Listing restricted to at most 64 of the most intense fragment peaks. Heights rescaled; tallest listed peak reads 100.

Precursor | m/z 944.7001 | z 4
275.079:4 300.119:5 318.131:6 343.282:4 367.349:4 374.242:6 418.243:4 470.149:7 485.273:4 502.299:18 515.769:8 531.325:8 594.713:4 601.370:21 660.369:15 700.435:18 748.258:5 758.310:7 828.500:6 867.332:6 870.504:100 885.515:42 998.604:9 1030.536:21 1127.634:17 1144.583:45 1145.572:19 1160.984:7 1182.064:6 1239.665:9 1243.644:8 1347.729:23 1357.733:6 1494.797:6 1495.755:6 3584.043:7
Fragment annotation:
870.504  y8
1144.583  y10
1030.536  y9
660.369  y6
1243.644  y11
531.325  y5
515.769  y9²⁺
1160.984  b19²⁺
318.131  b3
300.119  b3-H2O
418.243  y4
275.079  internal NC(cam)
ID: TTDLNNM(ox)C(cam)MFDGYTHYLNLVLVNC(cam)PIELSGVR - 45%; alternatively TTDLNNMC(cam)M(ox)FDGYTHYLNLVLVNC(cam)PIELSGVR - 40%
Same sequence; the site is what is uncertain.
Protein match: Urease accessory protein UreH (ureH, Q09067)

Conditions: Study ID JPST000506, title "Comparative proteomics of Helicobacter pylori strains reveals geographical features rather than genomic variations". Conditions of this sample: organism: Helicobacter pylori. Digestion enzyme: trypsin.